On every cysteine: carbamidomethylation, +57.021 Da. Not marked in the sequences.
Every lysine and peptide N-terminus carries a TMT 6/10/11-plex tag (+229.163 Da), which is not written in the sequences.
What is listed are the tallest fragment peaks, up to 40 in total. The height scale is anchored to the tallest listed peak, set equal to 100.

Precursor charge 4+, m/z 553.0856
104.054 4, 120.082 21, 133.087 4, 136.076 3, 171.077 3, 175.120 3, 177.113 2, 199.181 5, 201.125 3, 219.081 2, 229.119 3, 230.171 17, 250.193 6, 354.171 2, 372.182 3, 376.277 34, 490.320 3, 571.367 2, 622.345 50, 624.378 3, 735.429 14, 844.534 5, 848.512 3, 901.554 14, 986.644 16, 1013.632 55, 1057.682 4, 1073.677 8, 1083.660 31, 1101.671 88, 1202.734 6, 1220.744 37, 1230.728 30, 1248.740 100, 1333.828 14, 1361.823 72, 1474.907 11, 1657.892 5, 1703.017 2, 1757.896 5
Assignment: KQEGISFLLIDMK [0.99]
Modified residues: only the fixed ones | Elemental formula: C93[13C]12H176N19[15N]3O26S | Matched intensity: 81% | Cleavages seen: 9 of 12 | Protein match: Acyl-CoA dehydrogenase (H16_A1067, Q0KCR3) | Measured neutral mass: 2208.313 Da
Matched peaks: {"y1+": 376.28, "y3+": 622.35, "y4+": 735.43, "y5+": 848.51, "b3+": 844.53, "b4+": 901.55, "b6+": 1101.67, "b7+": 1248.74, "b8+": 1361.82, "b9+": 1474.91, "b11+": 1703.02, "b6-H2O+": 1083.66, "b7-H2O+": 1230.73, "a6+": 1073.68, "a7+": 1220.74, "a8+": 1333.83, "IS internal": 201.13, "ID internal": 229.12, "Imm-M": 104.05, "Imm-F": 120.08, "intact tag": 230.17}

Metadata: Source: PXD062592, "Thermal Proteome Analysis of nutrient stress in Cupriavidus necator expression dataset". Species: Cupriavidus necator H16. Proteins were subjected to digestion with trypsin. Data were collected on Q Exactive. Fragment m/z values are singly charged equivalents where a charge could be assigned, and as recorded otherwise.